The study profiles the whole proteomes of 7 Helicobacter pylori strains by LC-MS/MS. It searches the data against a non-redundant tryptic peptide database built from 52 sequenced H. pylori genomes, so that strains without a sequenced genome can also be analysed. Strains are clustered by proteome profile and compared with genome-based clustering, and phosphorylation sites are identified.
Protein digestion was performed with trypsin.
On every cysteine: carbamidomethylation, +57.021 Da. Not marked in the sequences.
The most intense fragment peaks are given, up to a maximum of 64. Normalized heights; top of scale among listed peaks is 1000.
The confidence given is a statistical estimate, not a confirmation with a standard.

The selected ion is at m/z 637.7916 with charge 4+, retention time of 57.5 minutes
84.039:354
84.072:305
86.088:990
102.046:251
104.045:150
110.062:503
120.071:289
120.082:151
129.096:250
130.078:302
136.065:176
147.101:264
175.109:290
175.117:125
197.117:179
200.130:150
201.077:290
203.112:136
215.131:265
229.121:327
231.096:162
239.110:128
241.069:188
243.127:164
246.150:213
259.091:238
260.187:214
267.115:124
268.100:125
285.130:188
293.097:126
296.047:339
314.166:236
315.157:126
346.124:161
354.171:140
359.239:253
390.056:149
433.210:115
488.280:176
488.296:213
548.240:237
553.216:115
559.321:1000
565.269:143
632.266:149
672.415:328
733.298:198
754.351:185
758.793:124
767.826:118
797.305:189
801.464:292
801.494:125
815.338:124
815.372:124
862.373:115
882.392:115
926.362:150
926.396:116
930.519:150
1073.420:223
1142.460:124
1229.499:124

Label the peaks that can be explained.
y1 (175.12), y2 (246.15), y3 (359.24), y4 (488.28), y5 (559.32), y6 (672.42), y7 (801.46), y8 (930.52), b6 (797.31), b7 (926.36), b8 (1073.42), y2-NH3 (229.12), b6-CH4SO (733.30), b9-H2O (1142.46), b10-H2O (1229.50), a2 (267.12), internal SEE (346.12), immonium F (120.08)

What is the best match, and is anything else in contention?
M[Oxidation]FDSHYEFSSEELEEIAEIAR (0.98)